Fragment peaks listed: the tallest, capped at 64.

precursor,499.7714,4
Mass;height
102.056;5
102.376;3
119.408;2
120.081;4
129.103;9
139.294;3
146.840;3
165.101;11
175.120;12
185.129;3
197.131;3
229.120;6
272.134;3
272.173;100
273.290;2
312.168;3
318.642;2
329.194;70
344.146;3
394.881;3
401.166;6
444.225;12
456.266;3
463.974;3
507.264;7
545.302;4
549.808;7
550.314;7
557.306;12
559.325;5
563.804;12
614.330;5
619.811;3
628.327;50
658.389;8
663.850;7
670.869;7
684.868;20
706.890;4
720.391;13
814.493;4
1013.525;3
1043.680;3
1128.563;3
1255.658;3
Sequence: KALDWDRQIELALDPGR (prob. 0.99)
Intensity explained: 55%; Cleavages seen: 9 of 16; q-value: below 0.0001; Source protein: Phosphomethylpyrimidine synthase (SAMN02745219_03344, A0A1M6M6L5); Precursor neutral mass: 1995.056 Da; Residues whose order the peaks leave open: K1-W5, D6-Q8, P15-G16
Fragment matches:
329.19,y3
628.33,b10++
684.87,b11++
720.39,b12++
444.23,y4
557.31,y5
563.80,b9++
175.12,y1
165.10,y3++
507.26,b8++
229.12,internal LD
102.06,imm(E)
614.33,b5
619.81,b10-NH3++
312.17,y3-NH3
1255.66,b10
1013.53,b8
185.13,internal AL
272.13,internal DR

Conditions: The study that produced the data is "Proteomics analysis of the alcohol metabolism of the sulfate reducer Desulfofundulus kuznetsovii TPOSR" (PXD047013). organism=Desulfofundulus sp. TPOSR. Experimental condition: strain: TPOSR (DSM 110707); genome: GCF_011393055.1; material: cells; treatment: lactate (20 mM) as electron donor; time: mid-exponential phase. Protease used: trypsin. Peptides were fragmented with HCD and the spectra were recorded on Orbitrap Exploris 480.